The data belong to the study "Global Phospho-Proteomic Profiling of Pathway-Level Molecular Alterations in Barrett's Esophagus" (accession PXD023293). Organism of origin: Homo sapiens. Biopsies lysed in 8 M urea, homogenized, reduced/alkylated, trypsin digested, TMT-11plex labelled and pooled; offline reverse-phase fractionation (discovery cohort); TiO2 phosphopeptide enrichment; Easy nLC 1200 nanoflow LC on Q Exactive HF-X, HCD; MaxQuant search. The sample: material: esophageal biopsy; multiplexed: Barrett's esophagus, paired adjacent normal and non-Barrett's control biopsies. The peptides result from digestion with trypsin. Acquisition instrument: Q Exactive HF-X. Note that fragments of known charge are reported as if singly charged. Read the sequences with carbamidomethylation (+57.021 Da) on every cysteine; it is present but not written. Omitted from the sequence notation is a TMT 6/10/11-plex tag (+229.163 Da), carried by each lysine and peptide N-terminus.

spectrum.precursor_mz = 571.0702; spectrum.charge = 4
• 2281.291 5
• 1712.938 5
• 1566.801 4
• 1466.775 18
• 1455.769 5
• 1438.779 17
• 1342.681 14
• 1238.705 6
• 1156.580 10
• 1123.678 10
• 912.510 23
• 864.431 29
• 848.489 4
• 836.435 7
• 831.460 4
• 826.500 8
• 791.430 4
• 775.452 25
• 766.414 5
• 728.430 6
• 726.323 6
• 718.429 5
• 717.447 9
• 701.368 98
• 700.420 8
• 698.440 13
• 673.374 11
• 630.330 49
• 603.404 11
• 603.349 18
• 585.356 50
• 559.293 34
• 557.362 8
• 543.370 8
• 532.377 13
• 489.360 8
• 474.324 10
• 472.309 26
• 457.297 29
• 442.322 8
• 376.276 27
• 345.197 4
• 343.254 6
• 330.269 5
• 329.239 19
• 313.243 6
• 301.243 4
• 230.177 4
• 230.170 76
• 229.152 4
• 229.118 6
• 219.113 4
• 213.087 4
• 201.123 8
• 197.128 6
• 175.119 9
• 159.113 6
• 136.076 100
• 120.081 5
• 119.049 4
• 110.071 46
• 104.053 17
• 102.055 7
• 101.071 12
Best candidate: VQQLQISVDQ[+0.9840]HGDNLK
Est. probability: 95%
Other contenders: none
Mods: deamidation on Q10
Elemental formula: C93[13C]8H167N25[15N]2O32
Calculated mass: 2280.2480 Da
Matched intensity: 40%
Cleavages seen: 13 of 15
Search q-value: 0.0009
Organism: Homo sapiens
Peak assignments: whole tag 230.170, b3 585.356, immonium H 110.071, b2 457.297, y1 376.276, y5 775.452, y6 912.510, b1 329.239, y10 1342.681, b4 698.440, immonium Q 101.071, y3 603.404, y8 1156.580, a3 557.362, y2 489.360, b5 826.500, y4-H2O 700.420, y11 1455.769, y4 718.429, a1 301.243, y12-NH3 1566.801